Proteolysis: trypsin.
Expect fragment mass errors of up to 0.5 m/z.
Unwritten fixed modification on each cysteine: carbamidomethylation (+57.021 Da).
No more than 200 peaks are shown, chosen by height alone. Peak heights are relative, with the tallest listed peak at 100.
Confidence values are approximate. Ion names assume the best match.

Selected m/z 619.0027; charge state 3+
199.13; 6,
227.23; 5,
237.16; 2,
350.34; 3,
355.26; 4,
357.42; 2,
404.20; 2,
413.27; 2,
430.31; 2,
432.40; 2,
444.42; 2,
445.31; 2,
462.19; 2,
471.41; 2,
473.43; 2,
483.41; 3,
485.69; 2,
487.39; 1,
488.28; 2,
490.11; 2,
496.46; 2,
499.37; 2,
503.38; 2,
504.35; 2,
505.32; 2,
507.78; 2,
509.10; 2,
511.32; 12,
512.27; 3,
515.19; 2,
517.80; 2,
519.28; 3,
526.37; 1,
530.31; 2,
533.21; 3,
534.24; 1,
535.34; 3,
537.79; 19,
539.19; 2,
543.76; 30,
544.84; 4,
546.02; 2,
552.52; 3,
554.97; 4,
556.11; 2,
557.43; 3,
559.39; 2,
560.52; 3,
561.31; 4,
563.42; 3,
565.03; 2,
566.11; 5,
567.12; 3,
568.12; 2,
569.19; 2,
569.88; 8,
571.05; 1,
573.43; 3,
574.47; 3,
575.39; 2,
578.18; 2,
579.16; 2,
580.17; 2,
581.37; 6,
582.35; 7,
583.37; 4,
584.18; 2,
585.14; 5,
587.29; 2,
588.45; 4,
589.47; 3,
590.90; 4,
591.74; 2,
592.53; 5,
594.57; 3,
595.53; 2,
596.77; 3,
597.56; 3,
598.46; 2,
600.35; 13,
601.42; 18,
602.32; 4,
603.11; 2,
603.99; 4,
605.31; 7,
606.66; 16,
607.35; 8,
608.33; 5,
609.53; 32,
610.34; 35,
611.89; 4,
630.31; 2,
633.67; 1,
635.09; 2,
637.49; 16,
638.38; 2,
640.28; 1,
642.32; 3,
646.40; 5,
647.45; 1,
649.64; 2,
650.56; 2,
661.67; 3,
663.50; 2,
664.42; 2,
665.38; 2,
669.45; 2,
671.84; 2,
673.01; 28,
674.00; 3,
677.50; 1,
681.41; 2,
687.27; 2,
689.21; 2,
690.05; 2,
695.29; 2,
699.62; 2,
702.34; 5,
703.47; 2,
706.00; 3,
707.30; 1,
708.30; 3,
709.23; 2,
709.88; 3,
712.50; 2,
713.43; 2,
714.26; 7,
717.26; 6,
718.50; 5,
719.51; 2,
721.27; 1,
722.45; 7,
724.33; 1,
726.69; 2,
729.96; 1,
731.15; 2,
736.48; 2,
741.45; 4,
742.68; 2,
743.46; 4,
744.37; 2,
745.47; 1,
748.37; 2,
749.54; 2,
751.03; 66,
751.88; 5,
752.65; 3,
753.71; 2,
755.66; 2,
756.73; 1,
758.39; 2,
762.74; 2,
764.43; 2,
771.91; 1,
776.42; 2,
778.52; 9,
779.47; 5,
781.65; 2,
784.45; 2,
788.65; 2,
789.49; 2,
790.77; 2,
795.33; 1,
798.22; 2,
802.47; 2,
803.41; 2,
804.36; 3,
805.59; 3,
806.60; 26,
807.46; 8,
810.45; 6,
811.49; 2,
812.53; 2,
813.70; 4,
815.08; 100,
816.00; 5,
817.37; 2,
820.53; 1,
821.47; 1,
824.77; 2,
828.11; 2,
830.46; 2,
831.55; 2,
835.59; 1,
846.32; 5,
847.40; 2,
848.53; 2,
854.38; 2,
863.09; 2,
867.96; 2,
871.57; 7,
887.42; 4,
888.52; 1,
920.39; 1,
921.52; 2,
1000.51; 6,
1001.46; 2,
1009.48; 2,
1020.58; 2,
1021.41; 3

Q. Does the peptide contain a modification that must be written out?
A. No modifications to list.

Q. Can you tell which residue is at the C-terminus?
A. Lysine, i.e. K.

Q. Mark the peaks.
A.
533.21 y5
646.40 y6
637.49 y12(2+)
673.01 y13(2+)
751.03 y15(2+)
815.08 y16(2+)
543.76 y16(3+)
227.23 b2
355.26 b3
511.32 b5
582.35 b6
537.79 y16-H2O(3+)
512.27 b5+i
534.24 y5+i
647.45 y6+i

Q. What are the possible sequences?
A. LLQGVAGQNKEALEEAGK
Estimated probability: 0.99

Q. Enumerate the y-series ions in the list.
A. y5, y6, y12, y13, y15 and y16.

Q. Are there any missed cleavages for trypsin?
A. 1 found, after K10.